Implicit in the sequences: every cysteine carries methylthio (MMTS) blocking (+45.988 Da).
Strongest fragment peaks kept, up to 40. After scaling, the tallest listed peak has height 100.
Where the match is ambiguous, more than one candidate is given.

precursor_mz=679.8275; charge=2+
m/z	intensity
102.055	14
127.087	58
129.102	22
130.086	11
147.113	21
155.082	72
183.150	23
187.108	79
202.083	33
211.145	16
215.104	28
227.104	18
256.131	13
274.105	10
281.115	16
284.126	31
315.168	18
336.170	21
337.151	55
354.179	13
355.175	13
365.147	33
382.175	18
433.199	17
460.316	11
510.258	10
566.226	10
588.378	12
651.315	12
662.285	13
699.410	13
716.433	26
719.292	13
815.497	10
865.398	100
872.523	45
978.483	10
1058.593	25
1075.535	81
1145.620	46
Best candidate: GPEPLPEETFDK
How sure: confident, 99%
Modified residues: none; Molecular formula: C61H91N13O22; Calculated mass: 1357.6402 Da; Precursor error: +0.2 ppm; Explained intensity: 50%; Bond coverage: 7 of 11; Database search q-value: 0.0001; Source protein: Hexaprenyl pyrophosphate synthase, mitochondrial (COQ1, P18900); Measured neutral mass: 1357.640 Da
Interpreted peaks: 147.113: y1, 510.258: y4, 865.398: y7, 433.199: y7^2+, 978.483: y8, 1075.535: y9, 651.315: y11^2+, 155.082: b2, 284.126: b3, 129.102: y1-H2O, 130.086: y1-NH3, 127.087: a2, 256.131: a3, 183.150: PL-CO internal, 211.145: PL internal, 227.104: PE internal, 719.292: PEETFD internal, 102.055: immonium E
Apparently also in the isolation window: DVSGEGVQQSLLK, charge 2, m/z 680.36; its peaks: 215.104: b2, 460.316: y4, 588.378: y5, 716.433: y6, 815.497: y7, 872.523: y8, 1058.593: y10, 1145.620: y11

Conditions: Taxonomy: Saccharomyces cerevisiae. Conditions of this sample: material: mitochondria; method: Orbitrap Exploris 480, DDA positive mode. Protein digestion was performed with trypsin.